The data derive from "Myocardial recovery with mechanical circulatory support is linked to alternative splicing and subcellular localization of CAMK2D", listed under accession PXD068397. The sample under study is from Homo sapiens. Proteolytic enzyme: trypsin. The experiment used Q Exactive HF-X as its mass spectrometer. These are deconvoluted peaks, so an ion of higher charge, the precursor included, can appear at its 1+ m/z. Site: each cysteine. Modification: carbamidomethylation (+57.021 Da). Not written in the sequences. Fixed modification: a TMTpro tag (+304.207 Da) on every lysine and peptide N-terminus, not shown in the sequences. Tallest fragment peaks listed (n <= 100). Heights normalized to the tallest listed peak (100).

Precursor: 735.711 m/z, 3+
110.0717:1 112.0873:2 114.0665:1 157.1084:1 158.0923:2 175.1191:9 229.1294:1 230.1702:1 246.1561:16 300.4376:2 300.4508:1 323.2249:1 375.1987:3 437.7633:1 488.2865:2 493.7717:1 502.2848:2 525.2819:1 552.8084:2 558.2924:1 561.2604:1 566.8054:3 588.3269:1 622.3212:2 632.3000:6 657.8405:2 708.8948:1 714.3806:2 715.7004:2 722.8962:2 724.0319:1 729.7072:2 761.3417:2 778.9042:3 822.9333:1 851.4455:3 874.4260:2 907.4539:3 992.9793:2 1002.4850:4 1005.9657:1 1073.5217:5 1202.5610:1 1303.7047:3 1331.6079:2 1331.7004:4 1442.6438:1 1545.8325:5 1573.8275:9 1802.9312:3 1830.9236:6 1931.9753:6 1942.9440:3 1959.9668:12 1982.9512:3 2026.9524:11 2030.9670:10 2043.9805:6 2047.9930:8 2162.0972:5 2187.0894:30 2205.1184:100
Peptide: RRQEEEAGALEAGEEAR
ID confidence: 0.99
Formula: C83[13C]7H150N28[15N]2O34
Cleavages seen: 12 of 16
Species: Homo sapiens
Identified fragments: 2205.1184 prec; 246.1561 y2; 1959.9668 b15; 1573.8275 b11; 175.1191 y1; 1931.9753 a15; 632.3000 y6; 1830.9236 b14; 1073.5217 y11; 1545.8325 a11; 1002.4850 y10; 1331.7004 b9; 778.9042 b11-NH3(2+); 1942.9440 b15-NH3; 566.8054 b6(2+); 375.1987 y3; 1303.7047 a9; 851.4455 b13(2+); 1802.9312 a14; 907.4539 b14-NH3(2+); 729.7072 prec-H2O(3+); 158.0923 y1-NH3; 722.8962 b10(2+); 112.0873 immonium R-NH3; 502.2848 b5(2+); 657.8405 b9-NH3(2+); 1331.6079 y13; 874.4260 y8; 714.3806 b10-NH3(2+); 761.3417 y7; 622.3212 b8-NH3(2+); 437.7633 b4(2+); 1202.5610 y12; 558.2924 b6-NH3(2+); 822.9333 b12(2+); 561.2604 y5; 493.7717 b5-NH3(2+); 229.1294 y2-NH3; 157.1084 y1-H2O; 1442.6438 y14-H2O